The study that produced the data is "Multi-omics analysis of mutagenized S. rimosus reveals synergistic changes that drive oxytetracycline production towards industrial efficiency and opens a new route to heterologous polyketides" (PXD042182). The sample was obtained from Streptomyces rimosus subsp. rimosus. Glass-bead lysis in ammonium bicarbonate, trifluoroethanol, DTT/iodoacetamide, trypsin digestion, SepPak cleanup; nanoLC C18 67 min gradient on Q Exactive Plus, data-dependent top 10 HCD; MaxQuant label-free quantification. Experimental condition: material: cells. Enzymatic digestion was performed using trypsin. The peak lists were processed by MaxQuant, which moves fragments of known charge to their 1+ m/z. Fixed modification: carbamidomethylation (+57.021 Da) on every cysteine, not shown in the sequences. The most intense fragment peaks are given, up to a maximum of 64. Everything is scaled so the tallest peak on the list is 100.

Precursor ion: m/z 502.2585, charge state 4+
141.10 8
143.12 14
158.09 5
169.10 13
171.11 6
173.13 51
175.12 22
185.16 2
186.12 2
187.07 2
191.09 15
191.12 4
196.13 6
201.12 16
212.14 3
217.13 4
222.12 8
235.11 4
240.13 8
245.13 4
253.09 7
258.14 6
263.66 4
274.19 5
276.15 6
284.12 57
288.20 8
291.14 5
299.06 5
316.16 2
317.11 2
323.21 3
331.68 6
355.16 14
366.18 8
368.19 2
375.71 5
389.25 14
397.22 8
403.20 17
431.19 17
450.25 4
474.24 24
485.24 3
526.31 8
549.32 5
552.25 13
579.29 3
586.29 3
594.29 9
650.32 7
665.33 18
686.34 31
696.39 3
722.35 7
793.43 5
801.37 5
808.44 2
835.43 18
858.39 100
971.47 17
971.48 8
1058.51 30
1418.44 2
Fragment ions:
y1 +R	175.12
y2 +I	288.20
y3 +T	389.25
y4 +H	526.31
y4^2+	263.66
y5 +C	686.34
y6 +D	801.37
y7 +G	858.39
y8 +L	971.47
y9 +S	1058.51
y10^2+ +L	586.29
b4^2+	240.13
b5 +D	594.29
b6 +A	665.33
b8 +LG	835.43
y1-NH3	158.09
y3-H2O^2+	186.12
a2	201.12
LG-CO internal	143.12
LG internal	171.11
DA internal	187.07
HD internal	253.09
GLS internal	258.14
DLH internal	366.18
Putative peptide: LDLHDALGLSLGDCHTIR
Certainty: 98%
Mods: only the fixed ones | Formula: C85H140N26O28S | Mass error: -0.1 ppm | Share of listed intensity explained: 50% | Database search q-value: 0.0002 | Protein match: carbonic anhydrase (mtcA1, A0ABY3Z9C0) | Location: 62-79 | Species: Streptomyces rimosus | Neutral mass: 2005.005 Da